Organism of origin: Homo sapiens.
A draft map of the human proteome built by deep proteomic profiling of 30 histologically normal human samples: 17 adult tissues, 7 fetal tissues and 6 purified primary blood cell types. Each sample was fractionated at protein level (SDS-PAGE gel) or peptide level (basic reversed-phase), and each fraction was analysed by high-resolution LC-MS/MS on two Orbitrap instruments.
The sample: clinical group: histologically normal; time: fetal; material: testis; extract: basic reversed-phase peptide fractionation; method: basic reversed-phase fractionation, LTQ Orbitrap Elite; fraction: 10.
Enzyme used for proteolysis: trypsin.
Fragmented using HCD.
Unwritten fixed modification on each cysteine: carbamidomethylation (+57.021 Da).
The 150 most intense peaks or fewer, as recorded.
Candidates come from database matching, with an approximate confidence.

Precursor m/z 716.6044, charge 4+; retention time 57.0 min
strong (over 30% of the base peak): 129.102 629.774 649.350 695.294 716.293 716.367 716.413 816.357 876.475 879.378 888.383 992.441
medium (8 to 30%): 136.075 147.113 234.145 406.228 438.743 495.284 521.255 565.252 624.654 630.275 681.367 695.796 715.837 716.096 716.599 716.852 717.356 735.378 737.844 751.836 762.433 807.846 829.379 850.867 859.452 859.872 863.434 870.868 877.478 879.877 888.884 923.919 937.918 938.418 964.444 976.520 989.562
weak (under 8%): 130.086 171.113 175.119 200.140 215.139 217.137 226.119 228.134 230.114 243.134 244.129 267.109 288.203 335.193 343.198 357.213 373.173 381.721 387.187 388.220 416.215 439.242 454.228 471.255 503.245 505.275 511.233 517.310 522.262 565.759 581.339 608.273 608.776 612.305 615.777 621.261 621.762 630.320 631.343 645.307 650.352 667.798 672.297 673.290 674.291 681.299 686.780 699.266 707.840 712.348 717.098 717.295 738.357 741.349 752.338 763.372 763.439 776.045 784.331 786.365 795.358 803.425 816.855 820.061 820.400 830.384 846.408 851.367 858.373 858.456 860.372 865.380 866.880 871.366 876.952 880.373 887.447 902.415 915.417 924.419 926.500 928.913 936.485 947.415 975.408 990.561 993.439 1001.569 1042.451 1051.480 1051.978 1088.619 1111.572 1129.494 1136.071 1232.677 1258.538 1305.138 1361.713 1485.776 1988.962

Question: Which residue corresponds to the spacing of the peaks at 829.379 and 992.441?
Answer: The peaks are 163.062 apart, matching tyrosine (Y) with residue mass 163.063.

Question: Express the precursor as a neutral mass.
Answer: Take the m/z, subtract 1.00728, multiply what remains by 4, and you get 2862.388 Da.

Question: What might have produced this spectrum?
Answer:
  (carb)-TREGNDLYHEMIESGVINLKDATSK (0.99)

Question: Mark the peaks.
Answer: 129.102 y1-H2O; 130.086 y1-NH3; 136.075 imm. Y; 147.113 y1; 200.140 internal IN-CO; 215.139 internal IE-CO; 228.134 internal IN; 234.145 y2; 243.134 internal IE; 244.129 internal KD; 267.109 internal HE; 335.193 y3; 357.213 internal LKD; 373.173 internal ESGV; 381.721 y7^2; 387.187 internal IESG; 388.220 y4-H2O; 406.228 y4; 416.215 internal KDAT; 438.743 y8^2; 439.242 y8^2+i; 471.255 internal NLKD; 495.284 y9^2; 503.245 y5-H2O; 511.233 internal HEMI; 521.255 y5; 522.262 y5+i; 565.252 b9^2; 565.759 b9^2+i; 621.261 b10-NH3^2; 621.762 b10-NH3^2+i; 624.654 y17^3; 629.774 b10^2; 630.275 b10^2+i; 631.343 y6-H2O; 649.350 y6; 650.352 y6+i; 681.367 y13^2; 686.780 b11-NH3^2; 695.294 b11^2; 695.796 b11^2+i; 699.266 b6-NH3; 712.348 p-NH3^4; 716.599 p^4; 716.852 p^4+i; 717.098 p^4+2i; 751.836 b12^2; 752.338 b12^2+i; 762.433 y7; 763.439 y7+i; 803.425 y15^2; 807.846 b13-NH3^2; 816.357 b13^2; 816.855 b13^2+i; 820.061 b21^3; 820.400 b21^3+i; 829.379 b7; 830.384 b7+i; 850.867 b14-H2O^2; 851.367 b14-H2O^2+i; 859.452 y8-NH3; 859.872 b14^2; 860.372 b14^2+i; 876.475 y8; 877.478 y8+i; 879.378 b15-H2O^2; 879.877 b15-H2O^2+i; 880.373 b15-H2O^2+2i; 888.383 b15^2; 888.884 b15^2+i; 928.913 b16-H2O^2; 936.485 y17^2; 937.918 b16^2; 938.418 b16^2+i; 964.444 a8; 975.408 b8-NH3; 989.562 y9; 990.561 y9+i; 992.441 b8; 993.439 b8+i; 1051.480 b18^2; 1051.978 b18^2+i; 1088.619 y10; 1129.494 b9; 1232.677 y12; 1258.538 b10; 1361.713 y13

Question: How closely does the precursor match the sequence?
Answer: Since the calculated m/z is 716.6027, the error works out to +2.3 ppm.